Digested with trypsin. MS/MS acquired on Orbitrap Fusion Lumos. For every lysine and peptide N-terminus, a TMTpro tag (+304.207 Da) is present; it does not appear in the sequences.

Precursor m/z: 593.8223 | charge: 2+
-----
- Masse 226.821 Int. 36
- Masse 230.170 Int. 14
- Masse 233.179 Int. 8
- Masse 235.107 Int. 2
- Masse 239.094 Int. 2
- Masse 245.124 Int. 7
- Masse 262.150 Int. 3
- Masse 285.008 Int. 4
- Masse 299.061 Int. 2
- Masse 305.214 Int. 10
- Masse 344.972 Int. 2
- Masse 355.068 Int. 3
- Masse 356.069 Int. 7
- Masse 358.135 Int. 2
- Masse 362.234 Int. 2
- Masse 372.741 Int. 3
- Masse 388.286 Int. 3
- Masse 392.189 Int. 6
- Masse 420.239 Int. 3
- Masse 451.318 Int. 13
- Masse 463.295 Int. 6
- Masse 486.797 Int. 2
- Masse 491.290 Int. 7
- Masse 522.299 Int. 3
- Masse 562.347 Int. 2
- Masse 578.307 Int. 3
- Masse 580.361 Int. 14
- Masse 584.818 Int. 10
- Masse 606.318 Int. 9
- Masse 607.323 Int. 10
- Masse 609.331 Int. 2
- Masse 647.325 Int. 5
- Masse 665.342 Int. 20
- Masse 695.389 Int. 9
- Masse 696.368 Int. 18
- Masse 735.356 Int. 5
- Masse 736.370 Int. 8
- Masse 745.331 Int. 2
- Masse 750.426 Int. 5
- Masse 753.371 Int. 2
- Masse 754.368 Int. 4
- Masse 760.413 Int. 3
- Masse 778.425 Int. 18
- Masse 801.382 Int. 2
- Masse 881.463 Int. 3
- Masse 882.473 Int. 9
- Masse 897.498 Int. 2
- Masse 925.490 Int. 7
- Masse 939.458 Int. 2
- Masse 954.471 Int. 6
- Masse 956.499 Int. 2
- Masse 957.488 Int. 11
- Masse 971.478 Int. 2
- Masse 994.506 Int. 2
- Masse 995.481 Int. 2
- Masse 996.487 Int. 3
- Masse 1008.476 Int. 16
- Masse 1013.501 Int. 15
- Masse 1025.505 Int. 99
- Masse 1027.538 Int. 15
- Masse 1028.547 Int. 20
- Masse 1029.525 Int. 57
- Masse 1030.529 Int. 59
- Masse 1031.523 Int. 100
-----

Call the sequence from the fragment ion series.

The precursor ion at m/z 593.8223 carries charge 2+, so its neutral mass is 1185.630 Da.

Take water plus a proton (19.018) as the start and read the y series from the C-terminus:
y2 262.150: +243.132 = a gap, perhaps R + S
y4 522.299: +260.149 = a gap, perhaps F + L/I
y5 609.331: +87.032 = S
y6 696.368: +87.037 = S
From the last y ion to the intact peptide (MH+): 490.27 = a gap, perhaps W, or A + D, or E + G, after taking off the terminal +304.21

We read the b series from the N-terminus, starting from a proton (1.007):
b1 362.234: +361.227 = G with the terminal +304.21
b3 578.307: +216.073 = a gap, perhaps D + T, or E + S
b4 665.342: +87.035 = S
b5 778.425: +113.083 = L/I
b6 925.490: +147.065 = F
Delta (MH+ - H2O - last b): 243.14 = a gap, perhaps R + S

Between the cleavages of b 362.234 and y 696.368, by the precursor mass: 129.04 = E

So far the sequence reads GESSLF[243.132], with masses in place of the unread parts. L stands for leucine or isoleucine, which have the same mass.

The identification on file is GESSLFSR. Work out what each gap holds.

The gap of 243.132 is SR, calculated 243.133.
Whole peptide: calculated 1185.631 Da, measured 1185.630.

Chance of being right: 99%
Assigned peaks: y2 262.150; y4 522.299; y5 609.331; y6 696.368; b1 362.234; b3 578.307; b4 665.342; b5 778.425; b6 925.490; y2-NH3 245.124; y3-NH3 392.189; b4-H2O 647.325; b5-H2O 760.413; b7-H2O 994.506; a5 750.426; a6 897.498; precursor-H2O++ 584.818; cleaved tag 305.214